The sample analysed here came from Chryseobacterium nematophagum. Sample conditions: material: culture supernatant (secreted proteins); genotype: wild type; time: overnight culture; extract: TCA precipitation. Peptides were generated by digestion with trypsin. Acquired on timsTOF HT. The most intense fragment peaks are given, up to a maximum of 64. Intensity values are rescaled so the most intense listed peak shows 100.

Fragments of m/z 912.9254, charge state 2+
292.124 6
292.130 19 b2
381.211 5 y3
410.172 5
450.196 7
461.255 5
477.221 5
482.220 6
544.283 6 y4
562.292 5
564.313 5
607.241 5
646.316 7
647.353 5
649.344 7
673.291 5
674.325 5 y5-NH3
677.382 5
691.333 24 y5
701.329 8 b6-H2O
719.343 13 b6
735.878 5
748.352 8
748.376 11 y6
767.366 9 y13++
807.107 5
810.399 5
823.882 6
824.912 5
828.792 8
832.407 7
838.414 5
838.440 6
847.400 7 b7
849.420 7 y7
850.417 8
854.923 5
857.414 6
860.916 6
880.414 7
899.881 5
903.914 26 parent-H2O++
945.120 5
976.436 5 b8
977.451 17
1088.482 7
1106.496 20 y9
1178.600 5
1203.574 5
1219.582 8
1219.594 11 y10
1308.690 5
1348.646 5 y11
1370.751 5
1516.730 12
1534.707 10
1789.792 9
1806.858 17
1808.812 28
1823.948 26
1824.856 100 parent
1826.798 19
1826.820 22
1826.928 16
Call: YQGQELQETGFYSFK
Est. probability: 0.99
Close rivals: none close
Modifications: none | Molecular formula: C84H117N19O27 | Monoisotopic mass: 1823.8366 Da | Backbone bonds with an ion: 10 of 14 | Observed mass: 1823.836 Da | Order not fixed by the main ion series: Y1-Q2, G3-Q4, S13-K15